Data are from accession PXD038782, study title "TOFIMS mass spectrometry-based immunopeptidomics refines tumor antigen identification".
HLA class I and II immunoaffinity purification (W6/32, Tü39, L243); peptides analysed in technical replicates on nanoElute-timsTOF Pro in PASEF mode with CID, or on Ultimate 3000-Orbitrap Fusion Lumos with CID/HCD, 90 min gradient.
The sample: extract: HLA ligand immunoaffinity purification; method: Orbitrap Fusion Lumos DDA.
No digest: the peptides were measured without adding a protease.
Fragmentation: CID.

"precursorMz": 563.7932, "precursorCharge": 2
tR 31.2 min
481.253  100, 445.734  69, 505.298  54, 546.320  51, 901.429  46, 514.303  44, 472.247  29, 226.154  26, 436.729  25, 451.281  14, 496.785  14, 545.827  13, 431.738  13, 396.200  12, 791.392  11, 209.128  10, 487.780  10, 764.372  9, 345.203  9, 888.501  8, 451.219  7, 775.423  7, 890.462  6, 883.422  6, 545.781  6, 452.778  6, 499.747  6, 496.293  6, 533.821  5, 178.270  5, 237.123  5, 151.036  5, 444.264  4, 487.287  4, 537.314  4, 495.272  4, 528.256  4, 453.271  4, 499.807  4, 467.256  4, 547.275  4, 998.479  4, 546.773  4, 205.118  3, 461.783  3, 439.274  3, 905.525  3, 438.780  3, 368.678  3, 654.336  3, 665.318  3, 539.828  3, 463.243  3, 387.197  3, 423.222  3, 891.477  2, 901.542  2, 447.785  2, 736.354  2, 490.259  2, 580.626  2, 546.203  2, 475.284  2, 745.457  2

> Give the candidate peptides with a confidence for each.
1. KPHSGFHVAF | near certain

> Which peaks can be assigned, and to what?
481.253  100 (b9²⁺), 445.734  69 (b8²⁺), 505.298  54 (?), 546.320  51 (?), 901.429  46 (y8), 514.303  44 (?), 472.247  29 (b9-H2O²⁺), 226.154  26 (b2), 436.729  25 (b8-H2O²⁺), 451.281  14 (?), 496.785  14 (?), 545.827  13 (?), 431.738  13 (?), 396.200  12 (b7²⁺), 791.392  11 (b7), 209.128  10 (b2-NH3), 487.780  10 (?), 764.372  9 (y7), 345.203  9 (b3-H2O), 888.501  8 (?), 451.219  7 (y8²⁺), 775.423  7 (?), 890.462  6 (b8), 883.422  6 (y8-H2O), 545.781  6 (?), 452.778  6 (?), 499.747  6 (y9²⁺), 496.293  6 (?), 533.821  5 (?), 178.270  5 (?), 237.123  5 (y2), 151.036  5 (?), 444.264  4 (?), 487.287  4 (?), 537.314  4 (?), 495.272  4 (?), 528.256  4 (?), 453.271  4 (?), 499.807  4 (?), 467.256  4 (?), 547.275  4 (?), 998.479  4 (y9), 546.773  4 (?), 205.118  3 (?), 461.783  3 (?), 439.274  3 (?), 905.525  3 (?), 438.780  3 (?), 368.678  3 (?), 654.336  3 (b6), 665.318  3 (?), 539.828  3 (?), 463.243  3 (?), 387.197  3 (b7-H2O²⁺), 423.222  3 (?), 891.477  2 (?), 901.542  2 (?), 447.785  2 (?), 736.354  2 (?), 490.259  2 (?), 580.626  2 (?), 546.203  2 (?), 475.284  2 (?), 745.457  2 (?)

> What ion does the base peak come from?
m/z 481.253 is b9²⁺: the first 9 residues (KPHSGFHVA), charge 2+.

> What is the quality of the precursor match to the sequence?
The expected m/z is 563.7933, making the error -0.1 ppm.

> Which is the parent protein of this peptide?
Calcium uptake protein 2, mitochondrial (MICU2, Q8IYU8), residues 172 to 181.

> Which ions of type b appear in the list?
b2, b6, b7, b8 and b9.